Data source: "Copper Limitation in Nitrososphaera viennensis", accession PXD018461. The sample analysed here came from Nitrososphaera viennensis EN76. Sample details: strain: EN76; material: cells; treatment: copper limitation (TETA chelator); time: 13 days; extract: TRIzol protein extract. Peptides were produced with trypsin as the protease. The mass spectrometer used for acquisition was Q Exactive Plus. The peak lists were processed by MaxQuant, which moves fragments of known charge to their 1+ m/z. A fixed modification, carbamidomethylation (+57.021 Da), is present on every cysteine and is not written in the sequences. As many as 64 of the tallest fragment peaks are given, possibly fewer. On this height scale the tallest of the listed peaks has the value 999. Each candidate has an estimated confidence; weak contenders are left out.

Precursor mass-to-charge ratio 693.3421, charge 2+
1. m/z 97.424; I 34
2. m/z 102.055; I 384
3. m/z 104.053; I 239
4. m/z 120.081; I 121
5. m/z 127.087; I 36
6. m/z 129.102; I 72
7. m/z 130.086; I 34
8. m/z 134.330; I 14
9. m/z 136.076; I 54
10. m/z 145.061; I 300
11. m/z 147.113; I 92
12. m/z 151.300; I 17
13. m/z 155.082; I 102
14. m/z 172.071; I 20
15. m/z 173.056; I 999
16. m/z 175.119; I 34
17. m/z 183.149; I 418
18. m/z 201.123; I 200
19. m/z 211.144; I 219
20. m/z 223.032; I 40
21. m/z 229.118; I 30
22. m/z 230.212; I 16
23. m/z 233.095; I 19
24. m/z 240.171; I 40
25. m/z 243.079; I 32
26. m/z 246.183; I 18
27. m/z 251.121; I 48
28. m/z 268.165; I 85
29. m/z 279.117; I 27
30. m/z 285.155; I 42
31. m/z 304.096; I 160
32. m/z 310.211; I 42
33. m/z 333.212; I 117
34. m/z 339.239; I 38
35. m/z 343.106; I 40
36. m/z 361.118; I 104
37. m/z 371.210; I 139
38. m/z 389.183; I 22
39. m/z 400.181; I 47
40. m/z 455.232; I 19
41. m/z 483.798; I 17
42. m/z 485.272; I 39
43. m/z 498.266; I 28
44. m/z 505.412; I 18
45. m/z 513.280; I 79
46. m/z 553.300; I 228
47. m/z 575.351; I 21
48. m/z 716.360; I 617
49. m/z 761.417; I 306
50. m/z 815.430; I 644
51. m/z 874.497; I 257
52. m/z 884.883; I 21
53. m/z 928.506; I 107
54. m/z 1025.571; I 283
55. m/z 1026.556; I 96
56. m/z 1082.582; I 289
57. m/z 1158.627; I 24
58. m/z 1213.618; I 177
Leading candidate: [Carbamyl]-EMGPIVYGYSVK (prob. 0.90)
Precursor error: -0.0 ppm; Matched intensity: 76%; Source protein: Heat shock protein Hsp20 (hsp20-4, A0A060HNB5); Species: Nitrososphaera viennensis; Precursor neutral mass: 1384.670 Da
Marked peaks: b1 = 173.056; y7 = 815.430; y6 = 716.360; PI-CO internal = 183.149; Imm-E = 102.055; a1 = 145.061; y10 = 1082.582; y9 = 1025.571; Imm-M = 104.053; y5 = 553.300; PI internal = 211.144; y11 = 1213.618; b2 = 304.096; y3 = 333.212; y8 = 928.506; b3 = 361.118; GP internal = 155.082; y1 = 147.113; GPI internal = 268.165; y9++ = 513.280; y1-H2O = 129.102; Imm-Y = 136.076; PIV internal = 310.211; b3-H2O = 343.106; GP-CO internal = 127.087; y1-NH3 = 130.086; y2 = 246.183